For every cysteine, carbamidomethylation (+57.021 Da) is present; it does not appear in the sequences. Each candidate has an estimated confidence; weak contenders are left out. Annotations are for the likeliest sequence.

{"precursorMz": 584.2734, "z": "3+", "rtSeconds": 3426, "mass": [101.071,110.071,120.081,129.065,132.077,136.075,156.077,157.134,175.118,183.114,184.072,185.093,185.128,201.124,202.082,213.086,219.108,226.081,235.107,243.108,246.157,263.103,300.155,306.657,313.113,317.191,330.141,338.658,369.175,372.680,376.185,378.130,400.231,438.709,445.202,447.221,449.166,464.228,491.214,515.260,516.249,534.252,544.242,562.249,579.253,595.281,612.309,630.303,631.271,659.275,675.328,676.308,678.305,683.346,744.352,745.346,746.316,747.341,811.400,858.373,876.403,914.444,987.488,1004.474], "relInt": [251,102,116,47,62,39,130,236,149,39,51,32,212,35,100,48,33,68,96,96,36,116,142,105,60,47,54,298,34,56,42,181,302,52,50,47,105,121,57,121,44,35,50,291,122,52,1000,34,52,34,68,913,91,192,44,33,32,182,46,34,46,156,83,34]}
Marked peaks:
175.118	y1
246.157	y2
317.191	y3
464.228	y4
579.253	y5
676.308	y6
338.658	y6 2+
747.341	y7
595.281	y11 2+
185.128	b2
300.155	b3
447.221	b4
562.249	b5
675.328	b6
876.403	b8
1004.474	b9
400.231	y4-CH4SO
612.309	y6-CH4SO
659.275	y6-NH3
306.657	y6-CH4SO 2+
330.141	y6-NH3 2+
683.346	y7-CH4SO
811.400	y8-CH4SO
858.373	y8-NH3
544.242	b5-H2O
744.352	b7-H2O
157.134	a2
534.252	a5
183.114	int. LS-H2O
184.072	int. SN-H2O
185.093	int. PD-CO
201.124	int. LS
202.082	int. SN
213.086	int. PD
235.107	int. DF-CO
243.108	int. NQ
263.103	int. DF
376.185	int. FDL
378.130	int. DFD
449.166	int. ADFD
491.214	int. DFDL
101.071	imm(Q)
120.081	imm(F)
ID: IADFDLSNQAPDM[+15.9949]AAR
Confidence in the match: secure
Runners-up: none
Mods: oxidation on M13 | Elemental formula: C73H115N21O27S | Share of listed intensity explained: 82% | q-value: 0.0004 | Observed mass: 1749.798 Da | Order not fixed by the main ion series: I1-A2, S7-N8

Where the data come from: The sample was digested using trypsin. Fragmentation was carried out by HCD, with Q Exactive HF as the instrument.